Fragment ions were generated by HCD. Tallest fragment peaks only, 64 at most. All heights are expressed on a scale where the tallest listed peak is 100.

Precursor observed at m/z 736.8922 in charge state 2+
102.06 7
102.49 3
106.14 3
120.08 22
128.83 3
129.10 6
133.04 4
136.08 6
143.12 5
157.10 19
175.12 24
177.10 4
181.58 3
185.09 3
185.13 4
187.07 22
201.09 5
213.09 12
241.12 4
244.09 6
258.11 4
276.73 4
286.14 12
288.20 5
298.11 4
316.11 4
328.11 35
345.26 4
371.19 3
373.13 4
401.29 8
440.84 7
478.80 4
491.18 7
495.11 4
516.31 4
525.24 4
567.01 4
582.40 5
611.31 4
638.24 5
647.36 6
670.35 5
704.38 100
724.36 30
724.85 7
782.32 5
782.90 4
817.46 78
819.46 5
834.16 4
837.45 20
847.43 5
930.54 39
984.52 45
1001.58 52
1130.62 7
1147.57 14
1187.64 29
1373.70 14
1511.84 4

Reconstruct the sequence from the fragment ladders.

The precursor is at m/z 736.8922, its charge is 2+, and its neutral mass is 1471.770 Da.

Here is the y series, read from the C-terminus and starting from water plus a proton (19.018):
y1 175.12: +156.10 = R
y2 288.20: +113.08 = L/I
y3 401.29: +113.09 = L/I
y5 647.36: +246.07 = a gap (could be D + M, in either order)
y6 704.38: +57.02 = G
y7 817.46: +113.08 = L/I
y8 930.54: +113.08 = L/I
y9 1001.58: +71.04 = A
y10 1130.62: +129.04 = E
y11 1187.64: +57.02 = G
y 1373.70: +186.06 = a gap (could be W, or A + D, or E + G, in either order)
From the end of the y ladder to the whole peptide (MH+): 99.08 = V

b ions, from the N-terminus, starting at a proton (1.007):
b 157.10: +156.09 = a gap (could be R, or G + V, in either order)
b 286.14: +129.04 = E

From b 157.10, y 1373.70 and the neutral mass: 57.02 = G

Combined: VGEGEALLG(246.07 Da)LLR. These steps give only the mass of each gap. L is written for L/I.

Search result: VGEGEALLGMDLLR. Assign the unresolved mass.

246.07 = MD (calculated 246.067)
Peptide mass: 1471.770 Da (calculated).

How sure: 99%
Annotated peaks:
175.12 y1
288.20 y2
401.29 y3
647.36 y5
704.38 y6
817.46 y7
930.54 y8
1001.58 y9
1130.62 y10
1187.64 y11
1373.70 y13
157.10 b2
286.14 b3
129.10 a2
185.13 int(AL)
187.07 int(GE)
201.09 int(EA)
244.09 int(GEG)
258.11 int(GEA)
316.11 int(EGE)
371.19 int(GEAL)
373.13 int(GEGE)
102.06 E immonium